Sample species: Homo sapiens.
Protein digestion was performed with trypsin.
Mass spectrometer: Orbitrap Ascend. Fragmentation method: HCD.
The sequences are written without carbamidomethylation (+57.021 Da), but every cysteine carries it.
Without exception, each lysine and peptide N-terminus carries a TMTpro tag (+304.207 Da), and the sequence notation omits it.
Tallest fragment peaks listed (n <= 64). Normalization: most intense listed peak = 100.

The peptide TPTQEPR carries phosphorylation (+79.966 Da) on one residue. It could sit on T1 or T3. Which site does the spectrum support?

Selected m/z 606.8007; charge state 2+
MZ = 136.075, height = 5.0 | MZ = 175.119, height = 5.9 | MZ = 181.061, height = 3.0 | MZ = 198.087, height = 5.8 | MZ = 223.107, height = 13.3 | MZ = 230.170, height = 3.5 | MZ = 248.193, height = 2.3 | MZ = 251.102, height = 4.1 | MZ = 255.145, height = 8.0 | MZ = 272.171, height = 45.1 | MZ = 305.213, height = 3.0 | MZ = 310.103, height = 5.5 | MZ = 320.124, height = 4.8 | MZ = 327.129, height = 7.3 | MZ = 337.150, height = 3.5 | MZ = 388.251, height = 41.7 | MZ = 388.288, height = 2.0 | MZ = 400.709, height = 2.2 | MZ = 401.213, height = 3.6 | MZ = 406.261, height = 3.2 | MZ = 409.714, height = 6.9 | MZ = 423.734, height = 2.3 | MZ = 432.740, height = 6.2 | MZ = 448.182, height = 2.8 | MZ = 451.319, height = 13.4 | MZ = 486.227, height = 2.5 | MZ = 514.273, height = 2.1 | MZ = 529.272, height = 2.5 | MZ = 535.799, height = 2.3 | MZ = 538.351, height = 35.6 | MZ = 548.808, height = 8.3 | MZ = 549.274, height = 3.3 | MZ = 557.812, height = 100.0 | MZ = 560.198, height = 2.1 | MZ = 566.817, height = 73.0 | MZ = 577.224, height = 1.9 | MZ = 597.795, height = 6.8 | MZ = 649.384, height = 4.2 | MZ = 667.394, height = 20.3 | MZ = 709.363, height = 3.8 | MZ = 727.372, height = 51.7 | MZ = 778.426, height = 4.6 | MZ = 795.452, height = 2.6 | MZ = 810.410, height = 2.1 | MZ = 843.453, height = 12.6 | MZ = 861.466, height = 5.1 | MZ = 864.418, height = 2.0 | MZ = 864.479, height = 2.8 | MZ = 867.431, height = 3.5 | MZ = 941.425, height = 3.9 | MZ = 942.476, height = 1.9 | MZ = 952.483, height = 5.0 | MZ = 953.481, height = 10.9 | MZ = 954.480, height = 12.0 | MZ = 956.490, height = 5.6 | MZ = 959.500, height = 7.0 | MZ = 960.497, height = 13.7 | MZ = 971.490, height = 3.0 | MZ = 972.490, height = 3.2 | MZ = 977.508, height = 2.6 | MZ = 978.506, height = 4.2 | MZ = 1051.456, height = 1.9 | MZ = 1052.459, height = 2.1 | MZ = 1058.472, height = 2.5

The peptide is T[Phospho]PTQEPR; the site is T1. The fragment evidence, b1 at 486.227 and y6 at 727.372, agrees with T1 but not with T3.

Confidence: 99%
Ions assigned:
precursor-H3PO4^2	557.812
y6	727.372
y2	272.171
b5-H3PO4	843.453
y2-NH3	255.145
precursor-H2O^2	597.795
y1	175.119
b5	941.425
y6-H2O	709.363
y3	401.213
cleaved tag	305.213
y4	529.272
b1	486.227